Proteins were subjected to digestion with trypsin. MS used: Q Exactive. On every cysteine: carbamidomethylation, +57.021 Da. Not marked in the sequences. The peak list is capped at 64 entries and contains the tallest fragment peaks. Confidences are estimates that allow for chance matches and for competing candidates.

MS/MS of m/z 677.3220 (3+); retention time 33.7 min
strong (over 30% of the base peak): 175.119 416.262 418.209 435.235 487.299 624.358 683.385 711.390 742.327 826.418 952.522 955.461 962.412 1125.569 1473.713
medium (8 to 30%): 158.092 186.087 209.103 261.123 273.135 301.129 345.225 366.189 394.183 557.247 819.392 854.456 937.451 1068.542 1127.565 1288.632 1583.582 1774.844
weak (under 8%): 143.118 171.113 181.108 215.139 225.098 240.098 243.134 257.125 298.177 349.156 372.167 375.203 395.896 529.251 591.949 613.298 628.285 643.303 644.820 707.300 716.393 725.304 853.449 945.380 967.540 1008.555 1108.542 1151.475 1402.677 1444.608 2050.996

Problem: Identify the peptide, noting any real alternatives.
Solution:
  NAAHYANYGLEDSHAAGIR: confident

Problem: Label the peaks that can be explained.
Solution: 143.118 -> int(GL-28), 158.092 -> a2, 171.113 -> int(GL), 175.119 -> y1, 181.108 -> int(AH-28), 186.087 -> b2, 209.103 -> int(AH), 215.139 -> int(LE-28), 225.098 -> int(SH), 240.098 -> b3-17, 243.134 -> int(LE), 257.125 -> b3, 273.135 -> int(HY-28), 301.129 -> int(HY), 345.225 -> y3, 366.189 -> a4, 372.167 -> int(AHY), 394.183 -> b4, 416.262 -> y4, 487.299 -> y5, 529.251 -> b10-18(2+), 557.247 -> b5, 591.949 -> y16(3+), 624.358 -> y6, 628.285 -> b6, 644.820 -> y12(2+), 711.390 -> y7, 725.304 -> b7-17, 742.327 -> b7, 826.418 -> y8, 937.451 -> y9-18, 945.380 -> b9-17, 955.461 -> y9, 962.412 -> b9, 1068.542 -> y10, 1108.542 -> y11-17, 1125.569 -> y11, 1288.632 -> y12, 1402.677 -> y13, 1473.713 -> y14